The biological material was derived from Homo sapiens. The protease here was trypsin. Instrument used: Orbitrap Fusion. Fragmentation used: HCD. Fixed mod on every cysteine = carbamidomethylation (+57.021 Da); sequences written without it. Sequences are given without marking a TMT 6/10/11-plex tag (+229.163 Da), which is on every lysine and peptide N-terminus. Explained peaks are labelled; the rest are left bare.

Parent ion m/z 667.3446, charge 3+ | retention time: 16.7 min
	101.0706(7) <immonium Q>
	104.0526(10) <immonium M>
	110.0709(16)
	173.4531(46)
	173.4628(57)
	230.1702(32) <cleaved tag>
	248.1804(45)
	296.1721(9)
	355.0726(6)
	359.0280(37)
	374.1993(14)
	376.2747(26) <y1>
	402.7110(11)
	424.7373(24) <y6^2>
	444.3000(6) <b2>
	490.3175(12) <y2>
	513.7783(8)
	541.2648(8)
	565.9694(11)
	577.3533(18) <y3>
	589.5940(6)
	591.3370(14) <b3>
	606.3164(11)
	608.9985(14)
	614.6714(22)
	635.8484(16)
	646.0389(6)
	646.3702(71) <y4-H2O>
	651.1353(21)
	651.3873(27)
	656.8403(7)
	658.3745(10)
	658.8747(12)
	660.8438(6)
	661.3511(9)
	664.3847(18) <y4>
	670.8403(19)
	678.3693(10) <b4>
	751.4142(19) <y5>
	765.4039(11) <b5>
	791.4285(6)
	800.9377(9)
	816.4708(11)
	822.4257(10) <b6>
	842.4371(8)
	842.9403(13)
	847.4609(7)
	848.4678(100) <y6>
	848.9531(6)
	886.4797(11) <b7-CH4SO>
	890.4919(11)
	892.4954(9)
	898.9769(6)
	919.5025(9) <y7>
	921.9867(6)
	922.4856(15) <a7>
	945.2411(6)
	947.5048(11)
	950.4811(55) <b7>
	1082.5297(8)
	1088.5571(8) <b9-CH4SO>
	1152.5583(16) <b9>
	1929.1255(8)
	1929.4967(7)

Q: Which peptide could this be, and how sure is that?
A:
* TLM[Oxidation]SSGQMAPSSSNK 0.99

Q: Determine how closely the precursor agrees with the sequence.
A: By calculation the m/z is 667.3446, which means an error of 0.0 ppm.